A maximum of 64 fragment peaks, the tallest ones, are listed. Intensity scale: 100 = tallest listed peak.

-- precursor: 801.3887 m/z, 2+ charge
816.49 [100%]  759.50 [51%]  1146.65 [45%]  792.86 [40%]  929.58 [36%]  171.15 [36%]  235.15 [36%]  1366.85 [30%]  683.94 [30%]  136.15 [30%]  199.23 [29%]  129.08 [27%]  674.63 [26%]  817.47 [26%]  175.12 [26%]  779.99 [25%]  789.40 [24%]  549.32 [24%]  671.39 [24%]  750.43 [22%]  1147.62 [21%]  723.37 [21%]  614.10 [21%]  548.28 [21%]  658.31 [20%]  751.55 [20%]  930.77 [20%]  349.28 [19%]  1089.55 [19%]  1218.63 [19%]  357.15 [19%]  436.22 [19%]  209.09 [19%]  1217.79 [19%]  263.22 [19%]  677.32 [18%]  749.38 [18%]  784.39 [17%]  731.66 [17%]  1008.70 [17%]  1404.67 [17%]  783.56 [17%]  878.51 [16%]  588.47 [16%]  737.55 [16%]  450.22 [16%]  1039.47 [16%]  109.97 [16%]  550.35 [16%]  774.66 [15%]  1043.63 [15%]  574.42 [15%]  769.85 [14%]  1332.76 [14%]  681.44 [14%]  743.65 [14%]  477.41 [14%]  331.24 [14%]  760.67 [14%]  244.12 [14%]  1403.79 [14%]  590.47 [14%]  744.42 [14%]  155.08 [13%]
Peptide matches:
1. VVADAGC[Carbamidomethyl]LGPNAQSSR: 0.99
Formula: C64H108N22O24S
Calculated mass: 1600.7628 Da
Precursor mass error: +0.1 ppm
Explained intensity: 41%
Bonds covered: 12 of 15
From protein: PHD-finger domain-containing protein (TGME49_224260, S8EU48)
Taxon: Toxoplasma gondii
Neutral mass: 1600.763 Da
Peak annotations: 171.15: a(2), 175.12: y(1), 199.23: b(2), 331.24: y(3)-H2O, 349.28: y(3), 477.41: y(4), 548.28: y(5), 759.50: y(7), 760.67: y(7) isotope, 792.86: prec-H2O++, 816.49: y(8), 817.47: y(8) isotope, 929.58: y(9), 930.77: y(9) isotope, 1089.55: y(10), 1146.65: y(11), 1147.62: y(11) isotope, 1217.79: y(12), 1332.76: y(13), 1403.79: y(14)

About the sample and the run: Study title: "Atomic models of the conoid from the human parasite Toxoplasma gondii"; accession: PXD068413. The sample under study is from Toxoplasma gondii. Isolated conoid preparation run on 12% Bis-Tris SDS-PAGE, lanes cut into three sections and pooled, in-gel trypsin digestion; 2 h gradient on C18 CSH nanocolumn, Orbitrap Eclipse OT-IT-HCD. The protein sample was treated with trypsin for digestion. Instrument used: Orbitrap Eclipse. MS2 resolution: low (0.5 m/z tolerance).